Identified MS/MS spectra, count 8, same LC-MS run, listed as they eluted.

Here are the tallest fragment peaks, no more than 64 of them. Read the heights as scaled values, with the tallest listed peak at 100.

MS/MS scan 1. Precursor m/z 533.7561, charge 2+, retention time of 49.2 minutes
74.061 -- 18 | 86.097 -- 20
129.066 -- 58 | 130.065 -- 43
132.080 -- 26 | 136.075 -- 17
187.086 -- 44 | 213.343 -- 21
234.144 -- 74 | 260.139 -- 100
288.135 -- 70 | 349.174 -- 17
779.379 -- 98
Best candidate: TWTSELDSK
Confidence: highly likely, 90%
Labelled peaks: y2 = 234.144 | y3 = 349.174 | y7 = 779.379 | b2 = 288.135 | a1 = 74.061 | a2 = 260.139 | immonium L/I = 86.097

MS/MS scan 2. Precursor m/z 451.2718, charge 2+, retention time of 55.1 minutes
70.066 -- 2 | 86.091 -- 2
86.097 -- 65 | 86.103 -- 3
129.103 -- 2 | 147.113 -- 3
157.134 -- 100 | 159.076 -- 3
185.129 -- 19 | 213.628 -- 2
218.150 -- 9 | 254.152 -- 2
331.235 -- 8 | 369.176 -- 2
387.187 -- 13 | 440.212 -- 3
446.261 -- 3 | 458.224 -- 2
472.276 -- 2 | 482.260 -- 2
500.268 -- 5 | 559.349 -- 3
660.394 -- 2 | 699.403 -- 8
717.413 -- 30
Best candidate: ALGTLDIAK
Confidence: almost certain, 99%
Labelled peaks: y1 = 147.113 | y2 = 218.150 | y3 = 331.235 | y4 = 446.261 | y5 = 559.349 | y6 = 660.394 | y7 = 717.413 | b2 = 185.129 | y1-H2O = 129.103 | y7-H2O = 699.403 | a2 = 157.134 | internal-GT = 159.076 | internal-GTLD = 387.187 | immonium L/I = 86.097

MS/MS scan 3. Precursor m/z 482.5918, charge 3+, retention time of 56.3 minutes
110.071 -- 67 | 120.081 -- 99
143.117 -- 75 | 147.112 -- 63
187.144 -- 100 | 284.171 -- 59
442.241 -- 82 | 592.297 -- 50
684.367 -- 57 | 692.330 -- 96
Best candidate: RGDLIEVAASETGK
Confidence: highly likely, 90%
Labelled peaks: y1 = 147.112 | y6 = 592.297 | b4 = 442.241 | b6 = 684.367

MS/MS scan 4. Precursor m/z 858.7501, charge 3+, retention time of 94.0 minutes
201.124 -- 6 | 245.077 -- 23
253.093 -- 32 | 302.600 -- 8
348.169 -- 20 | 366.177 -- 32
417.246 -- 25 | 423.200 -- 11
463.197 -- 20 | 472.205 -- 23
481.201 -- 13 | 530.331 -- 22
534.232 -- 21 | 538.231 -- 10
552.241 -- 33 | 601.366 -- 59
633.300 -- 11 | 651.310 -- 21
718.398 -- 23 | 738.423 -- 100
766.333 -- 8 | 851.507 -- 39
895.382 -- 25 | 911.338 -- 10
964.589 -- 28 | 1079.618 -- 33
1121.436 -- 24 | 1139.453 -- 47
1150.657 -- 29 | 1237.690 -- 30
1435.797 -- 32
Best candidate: EVHDAVDEEDPTSADLLHAIIER
Confidence: almost certain, 99%
Labelled peaks: y3 = 417.246 | y4 = 530.331 | y5 = 601.366 | y6 = 738.423 | y7 = 851.507 | y8 = 964.589 | y9 = 1079.618 | y10 = 1150.657 | y11 = 1237.690 | y13 = 1435.797 | y13^2+ = 718.398 | b3 = 366.177 | b4 = 481.201 | b5 = 552.241 | b6 = 651.310 | b7 = 766.333 | b8 = 895.382 | b10 = 1139.453 | b3-H2O = 348.169 | b4-H2O = 463.197 | b5-H2O = 534.232 | b6-H2O = 633.300 | b10-H2O = 1121.436 | a2 = 201.124 | internal-DE = 245.077 | internal-HD = 253.093 | internal-VHDA = 423.200 | internal-PTSAD = 472.205

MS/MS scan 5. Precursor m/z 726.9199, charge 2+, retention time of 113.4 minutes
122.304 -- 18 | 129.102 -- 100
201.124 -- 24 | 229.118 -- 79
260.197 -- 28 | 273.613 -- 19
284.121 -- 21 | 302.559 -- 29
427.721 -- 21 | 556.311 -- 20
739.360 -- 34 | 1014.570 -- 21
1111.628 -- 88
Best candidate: LDLPADVNIEIKL
Confidence: highly likely, 90%
Labelled peaks: y2 = 260.197 | y9 = 1014.570 | y10 = 1111.628 | y10^2+ = 556.311 | b2 = 229.118 | a2 = 201.124 | internal-PAD = 284.121

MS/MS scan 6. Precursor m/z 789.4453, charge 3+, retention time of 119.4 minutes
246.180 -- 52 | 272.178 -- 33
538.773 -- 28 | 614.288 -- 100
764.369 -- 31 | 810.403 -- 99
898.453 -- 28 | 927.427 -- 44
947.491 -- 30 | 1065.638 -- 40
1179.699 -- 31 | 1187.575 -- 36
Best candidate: DVQRDPVHQIIEHIDLLVVK
Confidence: highly likely, 90%
Labelled peaks: y2 = 246.180 | y9 = 1065.638 | b5 = 614.288 | b7 = 810.403 | b15^2+ = 898.453

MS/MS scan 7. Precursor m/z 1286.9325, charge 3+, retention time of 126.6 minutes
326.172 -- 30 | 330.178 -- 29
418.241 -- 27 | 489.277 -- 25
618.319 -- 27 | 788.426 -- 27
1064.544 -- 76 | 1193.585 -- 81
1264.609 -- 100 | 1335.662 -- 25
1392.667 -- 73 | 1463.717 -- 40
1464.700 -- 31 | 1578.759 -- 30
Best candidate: FVTYEDPDGYVHSAPIDINFDAGAAEFEAVEATAAR
Confidence: highly likely, 90%
Labelled peaks: y4 = 418.241 | y5 = 489.277 | y6 = 618.319 | y8 = 788.426 | y10 = 1064.544 | y11 = 1193.585 | y12 = 1264.609 | y13 = 1335.662 | y14 = 1392.667 | y15 = 1463.717 | y16 = 1578.759 | b3-H2O = 330.178 | internal-PID = 326.172

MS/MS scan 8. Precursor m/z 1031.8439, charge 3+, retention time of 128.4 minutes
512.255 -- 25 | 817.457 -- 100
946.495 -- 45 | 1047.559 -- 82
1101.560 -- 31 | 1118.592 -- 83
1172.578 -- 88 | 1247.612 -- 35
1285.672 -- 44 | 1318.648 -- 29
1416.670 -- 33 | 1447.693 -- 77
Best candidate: VVTKADGSEDVAIMMVEAEATEGSWNLIK
Confidence: highly likely, 90%
Labelled peaks: y7 = 817.457 | y8 = 946.495 | y9 = 1047.559 | y10 = 1118.592 | y11 = 1247.612 | y12 = 1318.648 | y13 = 1447.693 | b11 = 1101.560 | b12 = 1172.578 | b13 = 1285.672

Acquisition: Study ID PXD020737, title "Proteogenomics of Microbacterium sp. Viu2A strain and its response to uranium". Species of origin: Microbacterium sp. The sample: strain: Viu2A. Cleavage enzyme: trypsin. The mass spectrometer was Q Exactive HF.